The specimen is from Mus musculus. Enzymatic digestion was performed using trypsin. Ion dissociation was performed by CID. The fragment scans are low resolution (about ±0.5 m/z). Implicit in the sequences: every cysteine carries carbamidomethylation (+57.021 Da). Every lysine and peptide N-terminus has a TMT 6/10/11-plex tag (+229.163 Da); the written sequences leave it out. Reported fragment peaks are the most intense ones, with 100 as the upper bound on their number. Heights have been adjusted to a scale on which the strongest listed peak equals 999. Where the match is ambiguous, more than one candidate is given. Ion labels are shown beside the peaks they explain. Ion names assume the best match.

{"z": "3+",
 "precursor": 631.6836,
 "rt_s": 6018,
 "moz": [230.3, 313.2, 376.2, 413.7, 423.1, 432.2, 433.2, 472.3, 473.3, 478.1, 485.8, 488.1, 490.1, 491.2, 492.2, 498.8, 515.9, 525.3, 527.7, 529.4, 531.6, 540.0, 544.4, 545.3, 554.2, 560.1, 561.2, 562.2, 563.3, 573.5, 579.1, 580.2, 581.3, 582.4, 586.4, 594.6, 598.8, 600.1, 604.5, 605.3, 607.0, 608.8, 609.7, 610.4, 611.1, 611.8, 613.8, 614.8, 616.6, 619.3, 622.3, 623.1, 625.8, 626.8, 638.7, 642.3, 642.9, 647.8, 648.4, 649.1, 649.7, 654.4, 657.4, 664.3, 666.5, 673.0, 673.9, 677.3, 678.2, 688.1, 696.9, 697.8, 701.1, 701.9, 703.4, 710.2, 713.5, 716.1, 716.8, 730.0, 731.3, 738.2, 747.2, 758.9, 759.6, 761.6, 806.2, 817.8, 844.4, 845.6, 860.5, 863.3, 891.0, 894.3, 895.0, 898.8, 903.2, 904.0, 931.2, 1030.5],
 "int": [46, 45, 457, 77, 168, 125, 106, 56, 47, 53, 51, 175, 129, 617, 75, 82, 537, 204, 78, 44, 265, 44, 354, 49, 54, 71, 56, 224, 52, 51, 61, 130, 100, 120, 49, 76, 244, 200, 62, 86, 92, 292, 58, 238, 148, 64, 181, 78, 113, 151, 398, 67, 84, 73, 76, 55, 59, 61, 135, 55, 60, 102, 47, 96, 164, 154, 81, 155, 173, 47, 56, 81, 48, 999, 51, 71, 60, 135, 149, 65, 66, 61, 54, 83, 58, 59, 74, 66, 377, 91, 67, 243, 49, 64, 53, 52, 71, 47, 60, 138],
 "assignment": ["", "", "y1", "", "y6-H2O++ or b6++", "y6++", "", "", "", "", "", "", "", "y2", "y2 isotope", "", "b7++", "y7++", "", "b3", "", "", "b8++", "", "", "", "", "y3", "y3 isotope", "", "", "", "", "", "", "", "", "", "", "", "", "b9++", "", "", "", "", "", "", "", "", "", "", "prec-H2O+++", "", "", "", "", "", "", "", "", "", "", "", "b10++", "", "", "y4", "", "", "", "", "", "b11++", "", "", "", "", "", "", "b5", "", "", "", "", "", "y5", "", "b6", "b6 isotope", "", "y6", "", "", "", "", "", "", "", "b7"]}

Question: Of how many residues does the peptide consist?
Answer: Residues: 13.

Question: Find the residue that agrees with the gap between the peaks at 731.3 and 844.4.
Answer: The gap comes to 113.1. The residue that fits is leucine or isoleucine (L/I), residue mass 113.1.

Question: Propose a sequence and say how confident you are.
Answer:
1. VVTTTLWGEDADK [0.99]

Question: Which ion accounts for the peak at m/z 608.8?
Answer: m/z 608.8: b9++, the first 9 residues (VVTTTLWGE), charge 2+.

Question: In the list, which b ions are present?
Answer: b3, b5, b6, b7, b8, b9, b10 and b11.